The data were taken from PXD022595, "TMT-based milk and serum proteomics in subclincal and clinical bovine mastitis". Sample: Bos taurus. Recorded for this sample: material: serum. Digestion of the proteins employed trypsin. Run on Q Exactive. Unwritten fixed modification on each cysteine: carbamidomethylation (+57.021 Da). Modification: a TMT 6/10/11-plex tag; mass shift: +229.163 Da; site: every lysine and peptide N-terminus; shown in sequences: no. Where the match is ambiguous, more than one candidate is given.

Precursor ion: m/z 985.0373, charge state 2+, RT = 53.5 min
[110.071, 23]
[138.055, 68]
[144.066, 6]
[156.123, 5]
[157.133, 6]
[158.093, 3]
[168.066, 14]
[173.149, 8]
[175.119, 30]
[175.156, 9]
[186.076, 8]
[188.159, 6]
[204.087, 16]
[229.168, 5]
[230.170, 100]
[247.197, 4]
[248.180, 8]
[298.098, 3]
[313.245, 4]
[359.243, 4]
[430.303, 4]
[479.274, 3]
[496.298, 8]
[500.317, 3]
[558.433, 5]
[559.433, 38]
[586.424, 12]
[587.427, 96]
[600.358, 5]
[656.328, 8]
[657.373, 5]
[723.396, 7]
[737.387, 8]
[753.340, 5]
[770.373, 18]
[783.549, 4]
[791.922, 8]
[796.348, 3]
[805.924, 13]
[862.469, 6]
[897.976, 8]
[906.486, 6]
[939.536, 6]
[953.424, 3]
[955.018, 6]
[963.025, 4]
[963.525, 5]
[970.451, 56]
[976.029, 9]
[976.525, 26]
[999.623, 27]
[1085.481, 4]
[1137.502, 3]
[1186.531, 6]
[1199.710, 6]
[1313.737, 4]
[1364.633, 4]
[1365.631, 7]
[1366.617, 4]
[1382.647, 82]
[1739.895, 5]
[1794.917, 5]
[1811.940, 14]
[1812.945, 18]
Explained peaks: 175.119 (y1) | 359.243 (y3) | 496.298 (y4) | 656.328 (y5) | 770.373 (y6) | 970.451 (y8) | 1085.481 (y9) | 1186.531 (y10) | 1382.647 (y12) | 587.427 (b1) | 783.549 (b3) | 999.623 (b5) | 1199.710 (b7) | 600.358 (b7^2) | 1313.737 (b8) | 657.373 (b8^2) | 737.387 (b9^2) | 805.924 (b10^2) | 862.469 (b11^2) | 897.976 (b12^2) | 158.093 (y1-17) | 479.274 (y4-17) | 753.340 (y6-17) | 953.424 (y8-17) | 1364.633 (y12-18) | 1365.631 (y12-17) | 559.433 (a1) | 976.029 (precursor-18^2) | 976.525 (precursor-17^2) | 298.098 (internal CH) | 110.071 (imm H) | 230.170 (intact tag)
Candidate: KPVTDAENCHLAR
Reliability: 99%
Close rivals: none close
Modified residues: only the fixed ones; Elemental formula: C78[13C]8H143N23[15N]2O25S; Precursor mass error: -0.8 ppm; Explained intensity: 69%; Bond coverage: 10 of 12; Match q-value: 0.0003; Protein: Serotransferrin (TF, Q29443); Taxon: Bos taurus; Neutral mass: 1968.060 Da